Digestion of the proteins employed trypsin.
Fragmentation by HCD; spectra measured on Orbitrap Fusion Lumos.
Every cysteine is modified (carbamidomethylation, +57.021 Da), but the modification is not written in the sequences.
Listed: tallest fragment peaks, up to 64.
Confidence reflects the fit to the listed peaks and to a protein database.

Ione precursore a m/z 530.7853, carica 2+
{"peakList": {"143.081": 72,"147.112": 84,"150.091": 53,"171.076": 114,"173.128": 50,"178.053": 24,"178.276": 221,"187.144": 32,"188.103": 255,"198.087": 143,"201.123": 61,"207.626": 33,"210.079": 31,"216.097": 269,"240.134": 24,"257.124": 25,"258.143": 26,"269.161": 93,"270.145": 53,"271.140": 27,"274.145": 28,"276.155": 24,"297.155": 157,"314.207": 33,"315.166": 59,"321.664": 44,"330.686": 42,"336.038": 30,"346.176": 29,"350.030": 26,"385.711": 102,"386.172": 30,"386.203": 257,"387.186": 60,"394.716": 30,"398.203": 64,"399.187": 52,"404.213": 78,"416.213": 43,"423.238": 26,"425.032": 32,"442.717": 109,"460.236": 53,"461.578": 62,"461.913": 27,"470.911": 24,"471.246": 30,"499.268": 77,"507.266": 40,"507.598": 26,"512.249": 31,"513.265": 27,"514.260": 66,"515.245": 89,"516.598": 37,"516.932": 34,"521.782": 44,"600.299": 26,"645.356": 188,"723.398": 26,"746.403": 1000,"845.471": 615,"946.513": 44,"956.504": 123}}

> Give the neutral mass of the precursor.
1059.556 Da, the result of (m/z minus 1.00728) times 2.

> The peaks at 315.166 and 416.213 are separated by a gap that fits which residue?
Observed 101.047, residue mass 101.048, matched to threonine (T).

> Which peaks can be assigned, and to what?
746.403 is y6 | 845.471 is y7 | 216.097 is b2 | 386.203 is y3-H2O | 188.103 is a2 | 645.356 is y5 | 297.155 is b3-H2O | 198.087 is b2-H2O | 515.245 is y4-NH3 | 147.112 is y1 | 404.213 is y3 | 514.260 is y4-H2O | 398.203 is b4-H2O | 201.123 is int. TV | 387.186 is y3-NH3 | 315.166 is b3 | 399.187 is b4-NH3 | 173.128 is int. TV-CO | 946.513 is y8 | 521.782 is prec-H2O^2+ | 416.213 is b4 | 314.207 is int. VTI | 258.143 is y2-H2O | 423.238 is y7^2+ | 257.124 is int. QQ | 276.155 is y2

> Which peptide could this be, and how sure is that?
NTVTIQQEK
Chance of being right: 0.99

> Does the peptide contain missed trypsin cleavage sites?
None present.